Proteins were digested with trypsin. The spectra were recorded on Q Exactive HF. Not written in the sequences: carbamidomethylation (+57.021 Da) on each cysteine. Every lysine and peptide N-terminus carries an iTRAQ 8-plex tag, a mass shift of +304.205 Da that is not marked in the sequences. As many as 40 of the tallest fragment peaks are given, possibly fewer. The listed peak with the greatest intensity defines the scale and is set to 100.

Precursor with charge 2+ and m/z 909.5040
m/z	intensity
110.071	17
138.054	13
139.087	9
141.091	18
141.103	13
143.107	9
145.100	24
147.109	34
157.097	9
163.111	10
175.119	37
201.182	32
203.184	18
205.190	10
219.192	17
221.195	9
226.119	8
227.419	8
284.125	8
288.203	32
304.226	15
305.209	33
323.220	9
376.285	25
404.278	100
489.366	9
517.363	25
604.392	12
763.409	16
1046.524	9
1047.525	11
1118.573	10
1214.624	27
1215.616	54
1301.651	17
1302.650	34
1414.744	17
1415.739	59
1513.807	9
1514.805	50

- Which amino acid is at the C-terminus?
  Arginine (R).

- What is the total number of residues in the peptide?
  The peptide has 14 residues.

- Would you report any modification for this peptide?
  None.

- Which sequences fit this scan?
  VLSPAGPEAQFELR
Confidence in the match: 0.99
Could also be: none close

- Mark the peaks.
  175.119: y1, 288.203: y2, 763.409: y6, 1046.524: y9, 1214.624: y11, 1301.651: y12, 1414.744: y13, 404.278: b1, 517.363: b2, 604.392: b3, 1513.807: b12-NH3, 376.285: a1, 489.366: a2, 226.119: internal PAG, 284.125: internal GPE, 1047.525: y9+i

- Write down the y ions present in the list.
  y1, y2, y6, y9, y11, y12 and y13.

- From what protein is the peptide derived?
  Ig-like domain-containing protein (A0A8C2PIP6), residues 417 to 430; number of other genes with the same peptide: 7.

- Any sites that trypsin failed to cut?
  None.